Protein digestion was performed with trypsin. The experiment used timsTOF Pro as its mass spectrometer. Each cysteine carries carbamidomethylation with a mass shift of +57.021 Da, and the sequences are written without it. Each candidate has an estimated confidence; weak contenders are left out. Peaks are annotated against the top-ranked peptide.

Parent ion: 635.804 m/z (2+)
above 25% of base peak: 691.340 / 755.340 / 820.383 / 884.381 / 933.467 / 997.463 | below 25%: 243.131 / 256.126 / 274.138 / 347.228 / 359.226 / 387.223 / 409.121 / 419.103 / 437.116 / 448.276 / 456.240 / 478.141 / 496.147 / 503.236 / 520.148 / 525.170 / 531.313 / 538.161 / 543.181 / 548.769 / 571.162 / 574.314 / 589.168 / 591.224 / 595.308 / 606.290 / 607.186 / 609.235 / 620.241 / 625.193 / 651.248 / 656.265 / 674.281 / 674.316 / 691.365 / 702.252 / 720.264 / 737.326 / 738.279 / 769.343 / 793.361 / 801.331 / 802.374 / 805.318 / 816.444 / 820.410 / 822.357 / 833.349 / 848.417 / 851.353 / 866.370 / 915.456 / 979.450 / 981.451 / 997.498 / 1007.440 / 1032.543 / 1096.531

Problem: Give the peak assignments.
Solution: 347.228 = y3+ | 448.276 = y4+ | 595.308 = y5+ | 755.340 = y6+ | 884.381 = y7+ | 997.463 = y8+ | 1096.531 = y9+ | 548.769 = y9++ | 274.138 = b3+ | 387.223 = b4+ | 531.313 = y5-CH4SO+ | 691.340 = y6-CH4SO+ | 737.326 = y6-H2O+ | 820.383 = y7-CH4SO+ | 866.370 = y7-H2O+ | 933.467 = y8-CH4SO+ | 979.450 = y8-H2O+ | 256.126 = b3-H2O+ | 805.318 = b7-H2O+ | 359.226 = a4+ | 243.131 = int. IE | 409.121 = int. CM(ox)T | 419.103 = int. ECM(ox)-H2O | 437.116 = int. ECM(ox) | 496.147 = int. CM(ox)TS | 538.161 = int. ECM(ox)T

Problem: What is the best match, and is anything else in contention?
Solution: SSVIECM(ox)TSIK
Confidence in the match: 99%

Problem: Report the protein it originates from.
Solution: Serotransferrin (A0A8C2E4X8, Cyprinus carpio), residues 61 to 71; it is shared, with other genes numbering 6.

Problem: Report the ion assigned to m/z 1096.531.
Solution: mz=1096.531; ion=y9+; description=the last 9 residues (VIECMTSIK), charge 1+

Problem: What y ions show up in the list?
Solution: y3, y4, y5, y6, y7, y8 and y9.

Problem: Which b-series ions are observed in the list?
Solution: b3 and b4.